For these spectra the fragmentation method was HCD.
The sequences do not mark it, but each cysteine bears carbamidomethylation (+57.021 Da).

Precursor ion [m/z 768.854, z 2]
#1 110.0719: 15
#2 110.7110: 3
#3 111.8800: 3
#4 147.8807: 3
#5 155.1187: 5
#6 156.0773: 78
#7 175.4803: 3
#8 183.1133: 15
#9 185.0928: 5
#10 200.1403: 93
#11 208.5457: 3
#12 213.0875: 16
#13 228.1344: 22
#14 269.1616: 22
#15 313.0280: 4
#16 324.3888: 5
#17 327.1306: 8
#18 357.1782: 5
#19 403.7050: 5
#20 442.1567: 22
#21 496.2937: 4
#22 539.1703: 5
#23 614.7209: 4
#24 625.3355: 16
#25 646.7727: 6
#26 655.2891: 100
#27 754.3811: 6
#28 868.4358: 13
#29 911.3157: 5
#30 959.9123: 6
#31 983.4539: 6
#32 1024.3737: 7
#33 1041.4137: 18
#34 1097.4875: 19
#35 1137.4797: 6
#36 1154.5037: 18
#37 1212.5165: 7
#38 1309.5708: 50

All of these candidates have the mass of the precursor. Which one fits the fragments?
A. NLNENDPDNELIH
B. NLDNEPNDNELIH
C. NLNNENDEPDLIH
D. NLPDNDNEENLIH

Answer D: NLPDNDNEENLIH.

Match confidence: high
Peak annotations: y_11++ (655.2891) | a_2 (200.1403) | y_1 (156.0773) | y_11 (1309.5708) | b_2 (228.1344) | int(PDND) (442.1567) | y_2 (269.1616) | y_9 (1097.4875) | b_9 (1041.4137) | int(PD) (213.0875) | y_5 (625.3355) | Imm-H (110.0719) | int(PDN) (327.1306) | y_10 (1212.5165) | y_6 (754.3811) | y_11-NH3++ (646.7727) | y_8 (983.4539) | int(ENL) (357.1782) | int(PD-CO) (185.0928) | y_4 (496.2937)